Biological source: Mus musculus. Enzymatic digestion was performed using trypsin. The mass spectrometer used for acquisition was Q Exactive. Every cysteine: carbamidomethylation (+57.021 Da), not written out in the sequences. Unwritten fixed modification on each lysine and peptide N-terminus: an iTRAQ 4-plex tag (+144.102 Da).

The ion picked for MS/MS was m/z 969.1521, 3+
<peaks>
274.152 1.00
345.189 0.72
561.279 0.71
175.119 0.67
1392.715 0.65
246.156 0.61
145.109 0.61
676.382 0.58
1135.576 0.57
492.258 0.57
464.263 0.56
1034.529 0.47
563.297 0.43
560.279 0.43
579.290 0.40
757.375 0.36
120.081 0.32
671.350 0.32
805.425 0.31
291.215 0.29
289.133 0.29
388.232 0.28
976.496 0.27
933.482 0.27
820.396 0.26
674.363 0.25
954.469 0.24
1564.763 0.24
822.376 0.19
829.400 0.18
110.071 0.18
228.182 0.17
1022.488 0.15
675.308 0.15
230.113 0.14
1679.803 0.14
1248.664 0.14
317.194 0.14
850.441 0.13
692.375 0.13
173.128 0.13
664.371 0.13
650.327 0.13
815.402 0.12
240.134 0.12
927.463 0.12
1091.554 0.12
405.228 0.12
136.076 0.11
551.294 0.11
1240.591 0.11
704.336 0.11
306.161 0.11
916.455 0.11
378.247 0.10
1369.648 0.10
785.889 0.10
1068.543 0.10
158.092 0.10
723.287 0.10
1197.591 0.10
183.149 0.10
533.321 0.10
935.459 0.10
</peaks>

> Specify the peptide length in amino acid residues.
The peptide is 24 residues long.

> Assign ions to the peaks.
120.081 [imm F]; 145.109 [tag ion]; 158.092 [y1-NH3]; 175.119 [y1]; 230.113 [int TQ]; 246.156 [a1]; 274.152 [b1]; 289.133 [y2-NH3]; 306.161 [y2]; 317.194 [a2]; 345.189 [b2]; 388.232 [int DK]; 405.228 [y3]; 464.263 [a3]; 492.258 [b3]; 551.294 [a4]; 560.279 [int DKDG]; 561.279 [b4-H2O]; 563.297 [y5]; 579.290 [b4]; 650.327 [int FDKD]; 671.350 [b9(2+)]; 674.363 [b5-H2O]; 676.382 [y6]; 692.375 [b5]; 757.375 [b11(2+)]; 785.889 [b12(2+)]; 805.425 [y7]; 820.396 [b13-H2O(2+)]; 829.400 [b13(2+)]; 916.455 [y8-NH3]; 927.463 [b15-H2O(2+)]; 933.482 [y8]; 954.469 [b7]; 976.496 [y17(2+)]; 1034.529 [y9]; 1135.576 [y10]; 1248.664 [y11]; 1392.715 [y13]; 1564.763 [y15]; 1679.803 [y16]

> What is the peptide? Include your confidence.
1) EAFSLFDKDGDGSITTQELGTVMR, firm

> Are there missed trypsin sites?
Number missed: 1, directly after K8.